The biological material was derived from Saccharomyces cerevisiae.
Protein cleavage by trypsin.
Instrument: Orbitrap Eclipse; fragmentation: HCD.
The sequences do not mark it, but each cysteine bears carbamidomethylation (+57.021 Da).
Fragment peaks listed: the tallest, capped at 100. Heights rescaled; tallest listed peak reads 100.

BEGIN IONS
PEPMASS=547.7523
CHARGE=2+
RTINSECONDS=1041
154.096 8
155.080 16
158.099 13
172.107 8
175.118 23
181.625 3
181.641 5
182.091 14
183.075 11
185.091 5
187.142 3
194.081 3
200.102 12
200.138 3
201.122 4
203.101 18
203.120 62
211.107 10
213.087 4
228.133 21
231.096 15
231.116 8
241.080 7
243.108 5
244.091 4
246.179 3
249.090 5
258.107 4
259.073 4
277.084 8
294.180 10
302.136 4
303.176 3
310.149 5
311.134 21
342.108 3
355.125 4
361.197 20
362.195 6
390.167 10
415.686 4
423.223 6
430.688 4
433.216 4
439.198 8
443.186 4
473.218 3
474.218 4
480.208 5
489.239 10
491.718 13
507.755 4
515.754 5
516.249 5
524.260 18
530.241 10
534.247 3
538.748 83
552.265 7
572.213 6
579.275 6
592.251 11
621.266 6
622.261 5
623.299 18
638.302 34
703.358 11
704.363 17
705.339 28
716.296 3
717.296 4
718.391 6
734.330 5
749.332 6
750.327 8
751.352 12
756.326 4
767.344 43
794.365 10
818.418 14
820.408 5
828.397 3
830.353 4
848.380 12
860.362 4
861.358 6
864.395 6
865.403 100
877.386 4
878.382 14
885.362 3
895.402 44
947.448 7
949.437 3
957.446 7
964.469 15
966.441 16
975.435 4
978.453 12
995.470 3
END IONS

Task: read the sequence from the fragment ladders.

For precursor m/z 547.7523 and charge 2+: neutral mass 1093.490 Da.

y series read C-terminus first; origin at water plus a proton (19.018):
y1 175.118: +156.100 = R
y2 361.197: +186.079 = W
y3 524.260: +163.063 = Y
y4 638.302: +114.042 = N
y5 767.344: +129.042 = E
y6 895.402: +128.058 = Q
y7 966.441: +71.039 = A
From the end of the y ladder to the whole peptide (MH+): 128.06 = Q

The sequence assigned to this spectrum is QAQENYWR, and its computed mass is 1093.494 Da.

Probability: 0.99
Ions assigned: 172.107 (a(2)), 175.118 (y(1)), 182.091 (b(2)-H2O), 183.075 (b(2)-NH3), 200.102 (b(2)), 310.149 (b(3)-H2O), 311.134 (b(3)-NH3), 361.197 (y(2)), 443.186 (internal-AQEN), 524.260 (y(3)), 538.748 (precursor-H2O(2+)), 638.302 (y(4)), 716.296 (b(6)-H2O), 749.332 (y(5)-H2O), 767.344 (y(5)), 877.386 (y(6)-H2O), 878.382 (y(6)-NH3), 895.402 (y(6)), 966.441 (y(7))